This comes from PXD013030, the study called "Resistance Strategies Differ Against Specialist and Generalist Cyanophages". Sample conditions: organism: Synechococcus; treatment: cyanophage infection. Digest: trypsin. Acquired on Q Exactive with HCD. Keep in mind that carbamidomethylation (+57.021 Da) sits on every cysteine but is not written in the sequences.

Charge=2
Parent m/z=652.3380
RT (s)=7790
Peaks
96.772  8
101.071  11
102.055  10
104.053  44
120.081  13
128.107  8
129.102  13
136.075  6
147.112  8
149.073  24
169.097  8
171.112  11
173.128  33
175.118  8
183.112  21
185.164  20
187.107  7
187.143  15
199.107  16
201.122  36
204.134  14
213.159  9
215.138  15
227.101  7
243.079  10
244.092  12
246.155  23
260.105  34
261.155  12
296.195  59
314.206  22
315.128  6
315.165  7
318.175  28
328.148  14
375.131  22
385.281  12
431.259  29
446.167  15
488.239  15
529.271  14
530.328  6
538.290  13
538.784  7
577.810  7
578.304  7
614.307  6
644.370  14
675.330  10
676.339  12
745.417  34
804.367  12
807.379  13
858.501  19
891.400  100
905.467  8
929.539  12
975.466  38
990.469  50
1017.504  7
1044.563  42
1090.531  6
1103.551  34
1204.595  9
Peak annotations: imm E (102.055); y1-H2O (129.102); y1 (147.112); a2 (173.128); b2-H2O (183.112); b2 (201.122); y2 (261.155); b3-H2O (296.195); b3 (314.206); y4 (431.259); y6 (675.330); y7 (804.367); y8 (891.400); y9 (990.469); y10 (1103.551); y11 (1204.595)
ID: VTLVSES[Formyl]EGLNK
Match probability: 85%
Other contenders: nothing close
Molecular formula: C55H94N14O22; Theoretical neutral mass: 1302.6667 Da; Mass error: -4.0 ppm; Intensity explained: 39%; Precursor neutral mass: 1302.661 Da; Residues whose order the peaks leave open: S7-E8, G9-L10